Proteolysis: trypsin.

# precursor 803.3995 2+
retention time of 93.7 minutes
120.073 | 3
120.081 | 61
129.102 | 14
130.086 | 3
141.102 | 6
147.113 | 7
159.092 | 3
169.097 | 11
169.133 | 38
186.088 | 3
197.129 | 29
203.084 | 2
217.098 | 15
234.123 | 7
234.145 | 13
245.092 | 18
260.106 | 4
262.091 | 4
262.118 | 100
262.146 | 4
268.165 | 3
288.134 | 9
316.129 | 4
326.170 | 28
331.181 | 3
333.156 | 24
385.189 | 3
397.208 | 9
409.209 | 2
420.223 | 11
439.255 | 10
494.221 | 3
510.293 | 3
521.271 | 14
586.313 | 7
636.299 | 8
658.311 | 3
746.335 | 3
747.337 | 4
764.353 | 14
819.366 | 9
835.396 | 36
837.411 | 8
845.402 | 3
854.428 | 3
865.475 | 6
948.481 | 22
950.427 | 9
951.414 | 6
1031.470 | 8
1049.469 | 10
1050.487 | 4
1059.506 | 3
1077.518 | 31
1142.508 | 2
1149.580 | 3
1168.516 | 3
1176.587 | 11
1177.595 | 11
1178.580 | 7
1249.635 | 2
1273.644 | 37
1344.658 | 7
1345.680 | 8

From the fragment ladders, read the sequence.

In neutral form, the 2+ precursor at m/z 803.3995 has a mass of 1604.784 Da.

With water plus a proton (19.018) as the starting point, the y ladder from the C-terminus reads:
y1 147.113: +128.095 = K
y2 234.145: +87.032 = S
y3 420.223: +186.078 = W
y4 521.271: +101.048 = T
y5 636.299: +115.028 = D
y6 764.353: +128.054 = Q
y7 835.396: +71.043 = A
y8 948.481: +113.085 = L/I
y9 1077.518: +129.037 = E
y10 1176.587: +99.069 = V
y11 1273.644: +97.057 = P
The whole peptide (MH+) lies 332.15 above the last y ion, matching an unassigned stretch

The b-ion series, read from the N-terminus, with a start of 1.007 (one proton):
b2 262.118: +261.111 = a gap that may be F + N (this step gives no order)
b3 333.156: +71.038 = A
b ion 658.311: +325.155 = an unassigned stretch

Partial sequence: {261.111}APVELAQDTWSK. I and L are not distinguished.

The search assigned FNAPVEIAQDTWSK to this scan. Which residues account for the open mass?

FN accounts for the 261.111 gap (calc. 261.111).
Calculated mass 1604.783 Da; observed 1604.784 Da.

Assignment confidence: 0.99
Fragment assignments: 120.08: imm. F; 129.10: y1-H2O; 130.09: y1-NH3; 141.10: int(AP-CO); 147.11: y1; 159.09: imm. W; 169.10: int(AP); 169.13: int(PV-CO); 186.09: int(NA); 197.13: int(PV); 234.12: a2; 234.15: y2; 245.09: b2-NH3; 262.12: b2; 268.17: int(APV); 288.13: int(TW); 316.13: b3-NH3; 326.17: int(PVE); 333.16: b3; 397.21: int(APVE); 420.22: y3; 439.26: int(PVEI); 510.29: int(PVEIA); 521.27: y4; 636.30: y5; 658.31: b6; 747.34: y6-NH3; 764.35: y6; 835.40: y7; 948.48: y8; 1059.51: y9-H2O; 1077.52: y9; 1176.59: y10; 1177.60: y10 M+1; 1273.64: y11